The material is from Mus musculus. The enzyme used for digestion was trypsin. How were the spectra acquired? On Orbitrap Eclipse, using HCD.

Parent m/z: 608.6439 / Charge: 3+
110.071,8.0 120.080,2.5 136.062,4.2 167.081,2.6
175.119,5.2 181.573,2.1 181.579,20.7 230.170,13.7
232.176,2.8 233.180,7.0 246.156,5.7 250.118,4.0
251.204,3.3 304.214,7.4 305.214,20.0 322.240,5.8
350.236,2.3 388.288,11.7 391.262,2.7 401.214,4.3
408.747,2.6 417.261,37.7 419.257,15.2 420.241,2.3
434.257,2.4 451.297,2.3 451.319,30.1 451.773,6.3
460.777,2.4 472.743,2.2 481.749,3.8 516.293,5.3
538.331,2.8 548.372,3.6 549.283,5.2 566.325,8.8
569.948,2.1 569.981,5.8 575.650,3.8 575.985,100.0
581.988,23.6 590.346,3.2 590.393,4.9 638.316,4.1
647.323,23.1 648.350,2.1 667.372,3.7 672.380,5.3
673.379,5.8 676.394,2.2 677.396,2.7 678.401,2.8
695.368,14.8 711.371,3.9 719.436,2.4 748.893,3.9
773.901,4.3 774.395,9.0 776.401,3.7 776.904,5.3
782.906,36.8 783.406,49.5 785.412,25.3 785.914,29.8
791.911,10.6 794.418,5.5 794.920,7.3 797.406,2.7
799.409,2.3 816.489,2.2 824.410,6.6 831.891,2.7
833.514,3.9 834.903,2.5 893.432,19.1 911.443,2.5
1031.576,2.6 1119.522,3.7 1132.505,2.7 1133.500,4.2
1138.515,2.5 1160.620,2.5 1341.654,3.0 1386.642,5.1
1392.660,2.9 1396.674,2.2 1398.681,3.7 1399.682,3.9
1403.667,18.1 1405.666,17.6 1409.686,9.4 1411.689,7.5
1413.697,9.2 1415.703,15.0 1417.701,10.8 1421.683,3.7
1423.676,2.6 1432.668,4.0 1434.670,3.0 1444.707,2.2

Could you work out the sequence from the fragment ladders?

The precursor's neutral mass is 1822.910 Da, given m/z 608.6439 and charge 3+.

Stepping through the y ions from the C-terminus, beginning from water plus a proton (19.018):
y1 451.319: +432.301 = K(+304.21)
y? 833.514: +382.195 = an open gap
y? 1405.666: +572.152 = an open gap
Taking the last y ion from MH+ leaves 418.25 = N with the terminal +304.21

b ladder as read from the N-terminus, with a proton (1.007) as the base:
b1 419.257: +418.250 = N with the terminal +304.21
b2 566.325: +147.068 = F
b3 695.368: +129.043 = E
b4 824.410: +129.042 = E

Between the cleavages of b 824.410 and y 833.514, by the precursor mass: 167.00 = S(+79.97)

Reading, N- to C-terminus: (+304.21)-NFEES(+79.97)[382.195 Da]K(+304.21) (unresolved stretches are given as masses).

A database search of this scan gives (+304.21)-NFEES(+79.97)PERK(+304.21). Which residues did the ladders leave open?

PER weighs 382.196, for the gap of 382.195.
Whole peptide: calculated 1822.911 Da, measured 1822.910.

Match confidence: 99%
Annotation: 120.08: imm(F), 304.21: y2^2+, 305.21: intact tag, 391.26: a1, 408.75: y4-17^2+, 417.26: y4^2+, 419.26: b1, 451.32: y1, 451.77: y5-98^2+, 516.29: y6-98^2+, 538.33: a2, 566.33: b2, 575.99: prec-98^3+, 590.39: y2-17, 638.32: b8-98^2+, 667.37: a3, 695.37: b3, 719.44: y3-17, 816.49: y4-17, 824.41: b4, 833.51: y4, 893.43: b5-98, 1031.58: y6-98, 1119.52: b7-98, 1160.62: y7-98, 1405.67: y8